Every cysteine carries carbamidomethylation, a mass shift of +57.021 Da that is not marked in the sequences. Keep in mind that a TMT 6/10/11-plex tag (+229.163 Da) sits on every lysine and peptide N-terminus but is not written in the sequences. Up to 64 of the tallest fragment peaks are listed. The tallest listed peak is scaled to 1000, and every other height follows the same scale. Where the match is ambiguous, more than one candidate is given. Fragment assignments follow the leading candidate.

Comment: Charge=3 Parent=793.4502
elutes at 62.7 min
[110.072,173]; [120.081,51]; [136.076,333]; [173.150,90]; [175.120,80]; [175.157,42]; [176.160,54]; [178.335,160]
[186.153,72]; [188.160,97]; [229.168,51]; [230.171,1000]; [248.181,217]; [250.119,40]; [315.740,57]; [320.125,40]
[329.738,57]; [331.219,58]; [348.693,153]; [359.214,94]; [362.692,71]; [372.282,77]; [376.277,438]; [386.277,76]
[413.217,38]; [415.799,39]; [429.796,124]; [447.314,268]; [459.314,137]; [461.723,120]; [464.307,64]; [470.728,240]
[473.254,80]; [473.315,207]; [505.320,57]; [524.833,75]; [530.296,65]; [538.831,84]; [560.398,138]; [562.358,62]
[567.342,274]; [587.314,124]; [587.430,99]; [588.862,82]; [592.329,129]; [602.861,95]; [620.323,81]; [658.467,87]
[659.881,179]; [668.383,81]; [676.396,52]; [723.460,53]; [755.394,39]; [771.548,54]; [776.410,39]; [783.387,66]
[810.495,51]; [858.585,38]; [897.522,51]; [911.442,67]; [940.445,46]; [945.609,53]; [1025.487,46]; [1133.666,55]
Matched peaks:
- 376.277: y1
- 447.314: y2
- 560.398: y3
- 723.460: y4
- 810.495: y5
- 897.522: y6
- 587.430: b1
- 658.467: b2
- 329.738: b2(2+)
- 771.548: b3
- 386.277: b3(2+)
- 858.585: b4
- 429.796: b4(2+)
- 945.609: b5
- 473.315: b5(2+)
- 538.831: b6(2+)
- 1133.666: b7
- 567.342: b7(2+)
- 602.861: b8(2+)
- 659.881: b9(2+)
- 464.307: b5-18(2+)
- 776.410: b11-17(2+)
- 136.076: immonium Y
- 230.171: tag ion
First choice: KALSSMGANYSSYLAK, probability 99%
Chemical formula: C98[13C]12H179N22[15N]3O30S
Calculated monoisotopic mass: 2377.3284 Da
Mass error: +0.2 ppm
Bonds covered: 15 of 15
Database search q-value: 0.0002
Protein: Troponin T, fast skeletal muscle (TNNT3, P45378)
Measured neutral mass: 2377.329 Da
Order not fixed by the main ion series: none

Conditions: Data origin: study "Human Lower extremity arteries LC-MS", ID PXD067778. The sample is from Homo sapiens. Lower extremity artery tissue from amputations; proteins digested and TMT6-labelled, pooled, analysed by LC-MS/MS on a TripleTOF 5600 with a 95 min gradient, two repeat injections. Cleaved with trypsin. Fragmentation by HCD; spectra measured on TripleTOF 5600.